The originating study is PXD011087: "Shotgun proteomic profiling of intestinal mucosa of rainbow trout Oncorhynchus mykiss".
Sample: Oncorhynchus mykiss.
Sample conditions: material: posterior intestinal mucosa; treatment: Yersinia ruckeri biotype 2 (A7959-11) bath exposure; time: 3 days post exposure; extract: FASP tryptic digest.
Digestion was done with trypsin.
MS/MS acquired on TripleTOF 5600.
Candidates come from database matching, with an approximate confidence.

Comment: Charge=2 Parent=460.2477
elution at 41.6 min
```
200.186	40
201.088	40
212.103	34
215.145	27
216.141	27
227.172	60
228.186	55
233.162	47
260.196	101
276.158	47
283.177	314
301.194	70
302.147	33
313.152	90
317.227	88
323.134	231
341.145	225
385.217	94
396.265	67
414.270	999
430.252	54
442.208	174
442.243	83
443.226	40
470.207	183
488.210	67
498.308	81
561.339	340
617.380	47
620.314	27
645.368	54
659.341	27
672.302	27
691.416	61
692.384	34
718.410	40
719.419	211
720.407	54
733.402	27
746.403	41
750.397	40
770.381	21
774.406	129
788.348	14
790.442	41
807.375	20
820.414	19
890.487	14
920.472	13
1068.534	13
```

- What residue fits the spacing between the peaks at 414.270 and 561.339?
  Here the gap is 147.069, a match for phenylalanine (F) with its residue mass of 147.068.

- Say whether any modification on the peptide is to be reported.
  None.

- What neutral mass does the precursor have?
  918.481 Da, from (m/z − 1.00728) × 2.

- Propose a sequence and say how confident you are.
    EAGTFPGKI - 99%

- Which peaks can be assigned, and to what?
  b2 (201.088), y2 (260.196), int(PGK) (283.177), int(FPG) (302.147), b4-H2O (341.145), y4 (414.270), b5-H2O (488.210), y5 (561.339), y6-NH3 (645.368), y7 (719.419), b8-H2O (770.381), y8 (790.442)

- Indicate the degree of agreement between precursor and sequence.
  The theoretical value, m/z 460.2478, yields a relative error of -0.3 ppm.

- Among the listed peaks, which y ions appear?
  y2, y4, y5, y7 and y8.

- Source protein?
  Cytochrome c oxidase subunit (LOC110491567, A0A060VUQ8), residues 78 to 86.